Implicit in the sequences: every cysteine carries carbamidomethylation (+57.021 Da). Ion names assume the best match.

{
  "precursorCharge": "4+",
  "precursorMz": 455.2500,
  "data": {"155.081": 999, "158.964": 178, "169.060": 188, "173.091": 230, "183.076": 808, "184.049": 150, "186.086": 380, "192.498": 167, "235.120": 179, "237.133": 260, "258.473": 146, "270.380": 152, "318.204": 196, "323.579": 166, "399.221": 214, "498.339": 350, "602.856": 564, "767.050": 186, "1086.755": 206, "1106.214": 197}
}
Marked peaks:
173.091	a2
183.076	b2-18
318.204	y5(2+)
498.339	y4
602.856	y10(2+)
Best match: EAGQEVPHVHVHIIPR
Assignment confidence: about even
Measured neutral mass: 1816.971 Da

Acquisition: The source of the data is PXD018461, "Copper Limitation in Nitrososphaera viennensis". Taxon: Nitrososphaera viennensis EN76. Conditions of this sample: strain: EN76; material: cells; treatment: copper limitation (TETA chelator); time: 13 days; extract: TRIzol protein extract. Proteolysis: trypsin. Data acquired on Q Exactive Plus. Note that fragments of known charge are reported as if singly charged.